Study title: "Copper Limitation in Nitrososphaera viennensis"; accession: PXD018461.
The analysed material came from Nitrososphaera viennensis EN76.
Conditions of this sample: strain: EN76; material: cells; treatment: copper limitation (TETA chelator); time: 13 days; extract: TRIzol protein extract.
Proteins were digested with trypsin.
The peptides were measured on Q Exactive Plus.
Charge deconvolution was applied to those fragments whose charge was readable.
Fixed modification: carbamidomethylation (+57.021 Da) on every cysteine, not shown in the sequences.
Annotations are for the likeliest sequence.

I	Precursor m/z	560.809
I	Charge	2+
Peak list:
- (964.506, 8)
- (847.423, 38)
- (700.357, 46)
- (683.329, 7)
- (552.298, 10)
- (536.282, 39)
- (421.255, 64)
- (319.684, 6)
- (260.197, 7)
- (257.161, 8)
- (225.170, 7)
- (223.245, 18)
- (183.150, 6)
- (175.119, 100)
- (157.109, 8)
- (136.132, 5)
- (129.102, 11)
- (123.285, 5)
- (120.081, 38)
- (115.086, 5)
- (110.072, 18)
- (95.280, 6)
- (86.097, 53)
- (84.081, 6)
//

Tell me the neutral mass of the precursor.
1119.603 Da, found by subtracting 1.00728 from the m/z and multiplying the difference by 2.

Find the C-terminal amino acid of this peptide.
R (arginine).

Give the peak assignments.
175.119,y1 +R
421.255,y3 +FV
536.282,y4 +D
964.506,y8
700.357,b6
847.423,b7 +F
157.109,y1-H2O
257.161,y2-NH3
683.329,b6-NH3
552.298,p-NH3^2
86.097,imm(L/I)
120.081,imm(F)

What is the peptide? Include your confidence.
RISLDDFVR
Certainty: firm, 99%

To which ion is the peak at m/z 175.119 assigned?
Ion y1 is the peak at m/z 175.119: the last residue (R), charge 1+.